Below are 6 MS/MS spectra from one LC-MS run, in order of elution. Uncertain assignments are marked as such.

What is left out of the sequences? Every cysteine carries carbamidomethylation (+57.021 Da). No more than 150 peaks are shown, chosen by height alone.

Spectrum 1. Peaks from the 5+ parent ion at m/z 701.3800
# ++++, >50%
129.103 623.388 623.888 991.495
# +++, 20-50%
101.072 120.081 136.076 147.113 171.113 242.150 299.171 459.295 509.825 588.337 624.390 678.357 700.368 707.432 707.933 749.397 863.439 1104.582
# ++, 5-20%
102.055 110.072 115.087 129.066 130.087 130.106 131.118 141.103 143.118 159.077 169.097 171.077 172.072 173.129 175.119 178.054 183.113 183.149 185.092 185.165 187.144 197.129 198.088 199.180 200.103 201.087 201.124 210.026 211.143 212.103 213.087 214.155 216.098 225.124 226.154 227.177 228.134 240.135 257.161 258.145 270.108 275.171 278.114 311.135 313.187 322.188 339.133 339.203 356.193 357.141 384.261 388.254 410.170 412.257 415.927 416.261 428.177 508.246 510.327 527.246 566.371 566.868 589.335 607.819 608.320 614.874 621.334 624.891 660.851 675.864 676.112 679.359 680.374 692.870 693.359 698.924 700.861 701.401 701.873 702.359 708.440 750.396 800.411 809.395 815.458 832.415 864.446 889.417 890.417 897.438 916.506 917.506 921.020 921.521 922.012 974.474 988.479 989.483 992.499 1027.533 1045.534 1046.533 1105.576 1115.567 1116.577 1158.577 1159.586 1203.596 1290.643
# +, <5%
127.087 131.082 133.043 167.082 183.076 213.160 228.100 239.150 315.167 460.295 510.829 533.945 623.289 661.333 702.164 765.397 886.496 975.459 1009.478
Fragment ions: b11++ at 623.39; y1-H2O+ at 129.10; b11++ 13C at 623.89; b13++ at 707.43; Q immonium at 101.07; b13++ 13C at 707.93; b11++ 13C2 at 624.39; b9++ at 509.83; y1+ at 147.11; y5+ at 588.34; y4+ at 459.30; y8+ at 916.51; b10++ at 566.37; y2-NH3+ at 258.15; E immonium at 102.06; b13++ 13C2 at 708.44; y7+ at 815.46; y1-NH3+ at 130.09; b10++ 13C at 566.87; b11+++ at 415.93; int. PDG at 270.11; b2+ at 226.15; b18++ 13C at 921.52; y2+ at 275.17; y3+ at 388.25; b9++ 13C at 510.33; y9+ at 1045.53; b18++ at 921.02; int. GSA at 216.10; y9+ 13C at 1046.53; int. PDGSAV at 527.25; b11-NH3++ at 614.87; int. PDGSA at 428.18; b11+++ 13C at 416.26; int. PIQ at 339.20; y1-H2O+ 13C at 130.11; y5+ 13C at 589.34; y12+ at 1290.64; y8+ 13C at 917.51; b11++ 13C3 at 624.89; y2-H2O+ at 257.16; y9-H2O+ at 1027.53; int. ALQ at 313.19; int. GSA-H2O at 198.09; int. PDGS at 357.14; int. QLN at 356.19; b13-NH3++ at 698.92; y4+ 13C at 460.30; int. GSAV at 315.17; b9++ 13C2 at 510.83
Peptide: PKKKPTPIQLNPAPDGSAVNGTSSAETNLEALQK as its M+1 isotope, 0.80; PKKKPTPIQLNPAPDGSAVN[+0.9840]GTSSAETNLEALQK, 0.10
Observed mass: 3501.864 Da (M+1 peak)

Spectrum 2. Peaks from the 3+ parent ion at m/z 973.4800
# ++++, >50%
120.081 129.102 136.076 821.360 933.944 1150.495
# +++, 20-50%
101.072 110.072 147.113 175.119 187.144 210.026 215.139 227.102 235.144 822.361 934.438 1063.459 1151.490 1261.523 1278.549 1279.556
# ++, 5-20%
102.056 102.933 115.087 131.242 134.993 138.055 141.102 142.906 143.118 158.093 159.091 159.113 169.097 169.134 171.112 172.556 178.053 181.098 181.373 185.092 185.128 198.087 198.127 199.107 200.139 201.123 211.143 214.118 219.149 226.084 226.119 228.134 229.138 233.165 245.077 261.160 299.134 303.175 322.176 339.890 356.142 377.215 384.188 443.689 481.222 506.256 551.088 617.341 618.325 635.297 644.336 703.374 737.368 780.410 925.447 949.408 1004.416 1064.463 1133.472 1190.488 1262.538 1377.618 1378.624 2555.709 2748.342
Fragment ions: F immonium at 120.08; Y immonium at 136.08; y7+ at 821.36; y10+ at 1150.50; y1+ at 175.12; int. TI at 215.14; y11-NH3+ at 1261.52; y9+ at 1063.46; y11+ at 1278.55; y10+ 13C at 1151.49; y11+ 13C at 1279.56; a2+ at 235.14; int. TI-CO at 187.14; y7+ 13C at 822.36; Q immonium at 101.07; y4+ at 506.26; y5+ at 635.30; y9+ 13C at 1064.46; y12+ at 1377.62; int. IF at 261.16; y8+ at 949.41; y3+ at 377.22; y12+ 13C at 1378.62; int. IF-CO at 233.17; int. VQ at 228.13; y10-NH3+ at 1133.47; y11-NH3+ 13C at 1262.54; E immonium at 102.06; b6+ at 780.41; y1-NH3+ at 158.09; int. VQ-CO at 200.14; int. VT at 201.12; int. NV at 214.12
Peptide: YVKFQNVN[+0.9840]SVTIFVQSNQGEEETTR, 0.45; YVKFQNVNSVTIFVQSNQGEEETTR as its M+1 isotope, 0.35; YVKFQN[+0.9840]VNSVTIFVQSNQGEEETTR, 0.05
Observed mass: 2917.418 Da

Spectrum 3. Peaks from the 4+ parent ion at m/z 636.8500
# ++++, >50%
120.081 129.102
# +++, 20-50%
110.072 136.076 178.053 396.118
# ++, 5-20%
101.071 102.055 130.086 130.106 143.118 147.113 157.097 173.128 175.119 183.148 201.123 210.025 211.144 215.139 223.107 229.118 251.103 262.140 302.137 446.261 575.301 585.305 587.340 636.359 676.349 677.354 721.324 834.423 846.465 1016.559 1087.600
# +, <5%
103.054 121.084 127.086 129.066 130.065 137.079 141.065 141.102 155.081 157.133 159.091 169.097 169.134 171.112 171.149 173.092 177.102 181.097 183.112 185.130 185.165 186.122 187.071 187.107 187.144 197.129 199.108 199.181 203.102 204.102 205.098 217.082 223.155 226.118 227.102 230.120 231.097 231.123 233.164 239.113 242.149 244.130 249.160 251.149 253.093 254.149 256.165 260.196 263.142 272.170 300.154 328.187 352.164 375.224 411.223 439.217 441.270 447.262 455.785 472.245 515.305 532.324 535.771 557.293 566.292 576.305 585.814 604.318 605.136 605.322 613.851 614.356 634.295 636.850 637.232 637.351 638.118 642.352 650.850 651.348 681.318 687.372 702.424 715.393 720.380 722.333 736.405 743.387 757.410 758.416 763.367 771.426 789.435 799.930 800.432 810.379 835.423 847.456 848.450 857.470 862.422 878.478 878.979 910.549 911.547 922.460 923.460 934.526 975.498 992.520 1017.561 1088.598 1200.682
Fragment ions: a2+ at 129.10; H immonium at 110.07; y2+ at 262.14; y1+ at 147.11; b2+ at 157.10; y6+ at 676.35; y4+ at 446.26; y1-NH3+ at 130.09; E immonium at 102.06; y6+ 13C at 677.35; y5+ at 575.30; y8+ at 846.47; y10+ at 1016.56; int. TEA at 302.14; a2+ 13C at 130.11; Q immonium at 101.07; y11+ at 1087.60; b3+ at 256.17; y3+ at 375.22; y2-H2O+ at 244.13; y2+ 13C at 263.14; y4+ 13C at 447.26; int. LAG at 242.15; y5-H2O+ at 557.29; int. VVE at 328.19; y19+++ at 687.37; y11+ 13C at 1088.60; y12+ at 1200.68; y7-H2O+ at 771.43; y5+ 13C at 576.31; y10+ 13C at 1017.56; y7+ at 789.44; b18++ at 934.53; b13-NH3++ at 720.38; int. AID at 300.15
Peptide: GVVEVTHDLQKHLAGLGLTEAIDK as its M+1 isotope, 0.55; GVVEVTHDLQ[+0.9840]KHLAGLGLTEAIDK, 0.35
Observed mass: 2543.371 Da (M+1 peak)

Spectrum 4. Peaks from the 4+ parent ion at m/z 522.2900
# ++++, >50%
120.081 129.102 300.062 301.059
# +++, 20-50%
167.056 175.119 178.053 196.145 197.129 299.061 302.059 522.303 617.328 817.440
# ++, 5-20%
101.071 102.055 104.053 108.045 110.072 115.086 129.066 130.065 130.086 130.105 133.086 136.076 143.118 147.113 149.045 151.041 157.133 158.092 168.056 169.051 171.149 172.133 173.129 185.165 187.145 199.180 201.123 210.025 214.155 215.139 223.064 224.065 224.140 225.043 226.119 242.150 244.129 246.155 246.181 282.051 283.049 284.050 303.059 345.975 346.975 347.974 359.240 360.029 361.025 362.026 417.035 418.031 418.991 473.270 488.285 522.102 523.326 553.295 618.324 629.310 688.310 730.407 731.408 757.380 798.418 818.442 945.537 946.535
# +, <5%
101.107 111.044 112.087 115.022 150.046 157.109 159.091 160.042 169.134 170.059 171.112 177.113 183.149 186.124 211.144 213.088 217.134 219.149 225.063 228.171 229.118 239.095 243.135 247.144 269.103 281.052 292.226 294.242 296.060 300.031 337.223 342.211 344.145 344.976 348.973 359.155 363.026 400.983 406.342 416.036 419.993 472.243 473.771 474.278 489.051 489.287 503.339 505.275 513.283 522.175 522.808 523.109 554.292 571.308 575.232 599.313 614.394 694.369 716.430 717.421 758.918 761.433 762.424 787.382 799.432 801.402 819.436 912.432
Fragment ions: y7+ at 817.44; y1+ at 175.12; y5+ at 617.33; y7+ 13C at 818.44; y4+ at 488.29; b2-H2O+ at 224.14; y8+ at 945.54; a2+ at 214.16; y3+ at 359.24; E immonium at 102.06; y6+ at 730.41; a1+ at 101.07; y2+ at 246.16; y8++ at 473.27; y1-NH3+ at 158.09; y8+ 13C at 946.54; b5-H2O+ at 553.30; b2+ at 242.15; y6+ 13C at 731.41; y12++ at 694.37; y7-H2O+ at 799.43; b3-H2O+ at 337.22; b5+ at 571.31; R-NH3 immonium at 112.09; K immonium at 101.11; y4+ 13C at 489.29; y1-H2O+ at 157.11; y8++ 13C at 473.77; b8-NH3+ at 912.43; y3-NH3+ at 342.21; y5-H2O+ at 599.31
Peptide: QIITDKDDLVKSIEELAR, 0.99
PTMs: none | Formula: C90H156N24O32 | Precursor mass error: -0.4 ppm | Explained intensity: 20% | Bond coverage: 11 of 17 | Observed mass: 2085.131 Da | Order not shown by the fragments: Q1-I2, I3-D5, D7-V10

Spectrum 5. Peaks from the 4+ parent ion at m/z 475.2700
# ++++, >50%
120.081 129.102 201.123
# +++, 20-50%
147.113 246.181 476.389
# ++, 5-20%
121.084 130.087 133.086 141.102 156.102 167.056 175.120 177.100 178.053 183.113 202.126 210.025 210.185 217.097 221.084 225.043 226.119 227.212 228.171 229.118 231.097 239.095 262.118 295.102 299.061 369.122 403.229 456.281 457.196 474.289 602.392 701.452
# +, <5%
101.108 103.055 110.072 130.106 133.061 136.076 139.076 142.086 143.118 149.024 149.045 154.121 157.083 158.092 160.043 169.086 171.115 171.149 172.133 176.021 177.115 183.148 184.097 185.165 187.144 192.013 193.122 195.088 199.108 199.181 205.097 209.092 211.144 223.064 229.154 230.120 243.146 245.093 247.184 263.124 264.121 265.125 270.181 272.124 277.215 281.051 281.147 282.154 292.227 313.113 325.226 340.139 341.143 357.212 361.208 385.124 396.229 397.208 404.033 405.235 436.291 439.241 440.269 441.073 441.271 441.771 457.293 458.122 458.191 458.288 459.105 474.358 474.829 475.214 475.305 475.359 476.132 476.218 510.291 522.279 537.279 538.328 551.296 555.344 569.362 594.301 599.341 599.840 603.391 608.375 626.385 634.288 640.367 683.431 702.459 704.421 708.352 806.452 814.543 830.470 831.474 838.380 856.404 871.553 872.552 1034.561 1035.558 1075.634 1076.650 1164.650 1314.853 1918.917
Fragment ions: a2+ at 201.12; F immonium at 120.08; y1-H2O+ at 129.10; y2+ at 246.18; y1+ at 147.11; y1-NH3+ at 130.09; a2+ 13C at 202.13; int. FN at 262.12; b2+ at 229.12; y5+ at 602.39; y6+ at 701.45; y2-H2O+ at 228.17; y4-H2O+ at 456.28; F immonium 13C at 121.08; int. KLD at 357.21; y2+ 13C at 247.18; y8+ at 871.55; int. GF at 205.10; y1-H2O+ 13C at 130.11; y3+ at 361.21; int. NK at 243.15; int. FN 13C at 263.12; y12++ at 640.37; y6+ 13C at 702.46; y10++ at 538.33; y10+ at 1075.63; y13++ at 704.42; y2-NH3+ at 229.15; y5+ 13C at 603.39; b15+++ at 551.30; y8++ at 436.29; b2+ 13C at 230.12; y8+ 13C at 872.55; y7+ at 814.54; int. GLV at 270.18; K immonium at 101.11
Peptide: DIFNKGFGFGLVKLDVK as its M+1 isotope, 0.90
PTMs: none | Formula: C91H141N21O23 | Explained intensity: 52% | Bond coverage: 11 of 16 | Observed mass: 1897.051 Da (M+1 peak) | Order not shown by the fragments: D1-I2, F3-N4, G6-F7, G8-F9, K13-L14

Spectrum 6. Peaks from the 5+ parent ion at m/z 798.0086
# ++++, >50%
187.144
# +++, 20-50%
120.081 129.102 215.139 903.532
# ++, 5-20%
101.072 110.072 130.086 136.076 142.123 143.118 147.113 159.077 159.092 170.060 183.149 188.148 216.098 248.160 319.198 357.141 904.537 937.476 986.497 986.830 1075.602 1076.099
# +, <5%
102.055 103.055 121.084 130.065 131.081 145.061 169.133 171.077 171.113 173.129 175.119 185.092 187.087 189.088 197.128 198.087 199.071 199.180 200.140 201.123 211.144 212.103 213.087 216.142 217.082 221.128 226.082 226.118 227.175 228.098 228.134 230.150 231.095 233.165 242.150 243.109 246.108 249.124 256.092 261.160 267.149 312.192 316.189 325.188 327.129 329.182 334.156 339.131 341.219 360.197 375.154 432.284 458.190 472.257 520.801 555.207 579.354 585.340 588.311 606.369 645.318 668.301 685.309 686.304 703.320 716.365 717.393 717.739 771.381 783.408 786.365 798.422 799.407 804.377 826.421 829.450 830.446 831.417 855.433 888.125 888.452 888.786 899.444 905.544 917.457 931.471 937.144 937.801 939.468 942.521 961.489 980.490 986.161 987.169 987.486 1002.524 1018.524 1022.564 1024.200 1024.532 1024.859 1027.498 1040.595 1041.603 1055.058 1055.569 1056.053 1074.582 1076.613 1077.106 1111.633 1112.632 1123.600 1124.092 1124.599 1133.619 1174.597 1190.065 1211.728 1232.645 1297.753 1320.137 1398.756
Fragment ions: a2+ at 187.14; F immonium at 120.08; y1-H2O+ at 129.10; b2+ at 215.14; y8+ at 903.53; H immonium at 110.07; Y immonium at 136.08; y8+ 13C at 904.54; a2+ 13C at 188.15; y1+ at 147.11; int. VA-CO at 143.12; int. TG at 159.08; y2+ at 248.16; W immonium at 159.09; y3+ at 319.20; y1-NH3+ at 130.09; int. TN at 216.10; y24+++ 13C at 937.48; y23+++ 13C2 at 888.79; int. TNL at 329.18; E immonium at 102.06; int. FT-CO at 221.13; y9+ at 1040.60; y10+ at 1111.63; int. PNL at 325.19; int. TGS-H2O at 228.10; int. LF at 261.16; y23+++ 13C at 888.45; int. NL-CO at 200.14; int. PN at 212.10; int. NL at 228.13; y10+ 13C at 1112.63; int. SE at 217.08; int. PNLF at 472.26; int. TGS at 246.11; F immonium 13C at 121.08; int. SE-H2O at 199.07; int. TG-CO at 131.08; int. FT at 249.12; y8+ 13C2 at 905.54; y9+ 13C at 1041.60; int. LF-CO at 233.17; y2-H2O+ at 230.15; b8-H2O+ at 786.37; b2+ 13C at 216.14; b9+ at 917.46; int. LL-CO at 199.18; y23+++ at 888.13; b8+ at 804.38; y20++ 13C at 1124.09; b2-H2O+ at 197.13; y20++ at 1123.60; int. TS at 189.09; y4+ at 432.28; y24+++ at 937.14; b16++ at 939.47; y5+ at 579.35; b9-H2O+ at 899.44; int. NLL at 341.22; b3+ at 316.19; int. TGSE at 375.15; int. LL at 227.18; y9-H2O+ at 1022.56; y9++ at 520.80; int. VA at 171.11; int. FW at 334.16; y19++ at 1055.06; y20++ 13C2 at 1124.60; y12+ at 1297.75; int. GS at 145.06; int. TN-H2O at 198.09; int. TS-H2O at 171.08; y25+++ at 986.16; int. PNLFI at 585.34; y13+ at 1398.76
Peptide: TITGSETNLLFFWETHGTKNYFTSVAHPNLFIATK, 0.90
PTMs: none | Formula: C186H273N45O53 | Precursor mass error: +0.4 ppm | Explained intensity: 68% | Bond coverage: 19 of 34 | Observed mass: 3985.007 Da | Order not shown by the fragments: T1-I2, G4-N8, W13-T15, G17-F22, S24-V25, P28-L30

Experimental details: The specimen is from Homo sapiens. Conditions of this sample: material: peripheral blood mononuclear cells; treatment: inflammatory stimulation; extract: cytoplasmic protein fraction; method: Q Exactive, shotgun LC-MS/MS. Digestion: trypsin. Ion dissociation was performed by HCD.